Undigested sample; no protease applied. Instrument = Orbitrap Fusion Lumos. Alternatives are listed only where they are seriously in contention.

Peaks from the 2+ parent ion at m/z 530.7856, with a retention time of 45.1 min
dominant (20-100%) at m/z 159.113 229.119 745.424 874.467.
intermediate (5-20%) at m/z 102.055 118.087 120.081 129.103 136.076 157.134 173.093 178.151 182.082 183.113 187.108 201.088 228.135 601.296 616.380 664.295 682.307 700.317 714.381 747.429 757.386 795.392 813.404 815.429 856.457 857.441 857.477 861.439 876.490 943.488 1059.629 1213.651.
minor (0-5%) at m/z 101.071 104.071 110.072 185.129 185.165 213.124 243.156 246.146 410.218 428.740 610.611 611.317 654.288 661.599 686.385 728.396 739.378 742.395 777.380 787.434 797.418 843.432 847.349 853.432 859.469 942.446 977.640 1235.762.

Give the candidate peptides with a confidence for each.
SVEERITQV (99%)

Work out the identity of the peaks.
[(101.07, "Imm-Q"), (102.06, "Imm-E"), (118.09, "y1"), (159.11, "a2"), (187.11, "b2"), (228.14, "y2-18"), (229.12, "y2-17"), (246.15, "y2"), (601.30, "b5"), (616.38, "y5"), (686.39, "a6"), (714.38, "b6"), (728.40, "y6-17"), (745.42, "y6"), (787.43, "a7"), (797.42, "b7-18"), (815.43, "b7"), (856.46, "y7-18"), (857.44, "y7-17"), (874.47, "y7"), (943.49, "b8")]

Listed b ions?
b2, b5, b6, b7 and b8.

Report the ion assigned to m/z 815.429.
The identity of the m/z 815.429 peak is b7: the first 7 residues (SVEERIT), charge 1+.

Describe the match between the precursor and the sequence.
The calculated m/z equals 530.7853; accordingly, the error equals +0.6 ppm.

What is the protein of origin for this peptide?
Chromodomain-helicase-DNA-binding protein 5 (CHD5, Q8TDI0), residues 1153 to 1161; number of other genes with the same peptide: 2.